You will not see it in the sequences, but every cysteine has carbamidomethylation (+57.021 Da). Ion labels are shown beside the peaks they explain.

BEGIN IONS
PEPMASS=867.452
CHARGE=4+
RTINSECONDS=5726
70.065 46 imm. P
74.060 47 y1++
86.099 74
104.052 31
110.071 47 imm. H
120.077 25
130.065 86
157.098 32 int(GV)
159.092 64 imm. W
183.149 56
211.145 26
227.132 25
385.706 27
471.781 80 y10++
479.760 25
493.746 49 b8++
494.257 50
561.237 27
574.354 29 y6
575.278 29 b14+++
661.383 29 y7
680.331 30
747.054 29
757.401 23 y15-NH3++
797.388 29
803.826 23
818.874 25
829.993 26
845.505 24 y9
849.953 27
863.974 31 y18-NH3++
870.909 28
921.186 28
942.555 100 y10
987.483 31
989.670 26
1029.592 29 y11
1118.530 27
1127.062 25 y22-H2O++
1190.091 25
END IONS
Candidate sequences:
1. HKVESEYLPLYSNYGVGLTTWSPLASGVLTGK 0.90
Modifications: none
Chemical formula: C160H244N38O48
Calculated mass: 3465.7820 Da
Source protein: Probable voltage-gated potassium channel subunit beta (L484_017907, W9R938)
Protein positions: 187-218
Measured neutral mass: 3465.779 Da
Residues whose order the peaks leave open: H1-L8, P9-Y14, G15-W21, L24-A25, G27-G31

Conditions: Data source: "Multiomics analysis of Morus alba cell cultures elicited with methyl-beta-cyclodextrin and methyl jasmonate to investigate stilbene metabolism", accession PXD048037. The sample was sourced from Morus alba. Lyophilized cells washed, phenol protein extraction, methanol/ammonium acetate precipitation, trypsin digestion, C18 cleanup; Agilent 1290 UHPLC with AdvanceBio Peptide mapping column, 3-40% ACN gradient, 6550 iFunnel Q-TOF, Auto MS/MS top 20, label-free. Sample conditions: material: suspension culture cells; extract: total protein, phenol extraction, tryptic digest; treatment: control (unelicited); time: 24 h. Digest: trypsin. Mass spectrometer 6550 iFunnel Q-TOF LC/MS, fragmentation CID.